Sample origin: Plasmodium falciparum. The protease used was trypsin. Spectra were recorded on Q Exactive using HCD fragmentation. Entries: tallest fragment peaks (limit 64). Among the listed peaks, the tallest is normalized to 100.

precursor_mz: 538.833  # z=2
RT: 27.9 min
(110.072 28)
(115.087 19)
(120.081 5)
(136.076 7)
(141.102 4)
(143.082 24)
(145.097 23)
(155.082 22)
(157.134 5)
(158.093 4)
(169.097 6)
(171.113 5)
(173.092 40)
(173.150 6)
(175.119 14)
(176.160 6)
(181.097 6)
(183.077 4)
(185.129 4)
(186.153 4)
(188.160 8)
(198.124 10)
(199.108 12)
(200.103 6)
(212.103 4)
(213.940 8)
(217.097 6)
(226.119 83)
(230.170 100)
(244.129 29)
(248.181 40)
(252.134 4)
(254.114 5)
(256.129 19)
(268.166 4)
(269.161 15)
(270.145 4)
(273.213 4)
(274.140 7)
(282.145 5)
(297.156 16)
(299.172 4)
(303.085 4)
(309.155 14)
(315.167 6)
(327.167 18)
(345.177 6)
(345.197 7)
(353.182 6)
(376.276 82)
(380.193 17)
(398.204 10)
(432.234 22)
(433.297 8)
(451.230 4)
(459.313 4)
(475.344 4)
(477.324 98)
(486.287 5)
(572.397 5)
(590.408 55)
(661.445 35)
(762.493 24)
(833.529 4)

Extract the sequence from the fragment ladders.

The uncharged mass of the precursor at m/z 538.833 (2+) is 1075.651 Da.

Stepping through the y ions from the C-terminus, beginning from water plus a proton (19.018):
y1 376.276: +357.258 = K(+229.16)
y2 477.324: +101.048 = T
y3 590.408: +113.084 = L/I
y4 661.445: +71.037 = A
y5 762.493: +101.048 = T
y6 833.529: +71.036 = A
The whole peptide (MH+) lies 243.13 above the last y ion, matching a gap that may be R + S (this step gives no order)

b series (read from the N-terminus; start 1.007, a proton):
b2 143.082: +142.075 = possibly A + A
b3 244.129: +101.047 = T
b4 315.167: +71.038 = A

Result: (142.075 Da)TATALTK[+229.1629], incomplete where a mass is shown. I and L are not distinguished.

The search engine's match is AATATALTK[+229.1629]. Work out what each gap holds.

142.075: AA, 142.074 by calculation
Its calculated mass is 1075.644 Da, and the precursor gives 1075.651.

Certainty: fairly confident, 90%
Assignments: a2+ at 115.087, b2+ at 143.082, internal AT-CO at 145.097, internal AT-H2O at 155.082, internal AL-CO at 157.134, internal AT at 173.092, internal AL at 185.129, b3-H2O+ at 226.119, whole tag at 230.170, b3+ at 244.129, internal TAT-H2O at 256.129, internal TAT at 274.140, b4-H2O+ at 297.156, b4+ at 315.167, internal ATAT at 345.177, y1+ at 376.276, b5-H2O+ at 398.204, y2-H2O+ at 459.313, y2+ at 477.324, y3-H2O+ at 572.397, y3+ at 590.408, y4+ at 661.445, y5+ at 762.493, y6+ at 833.529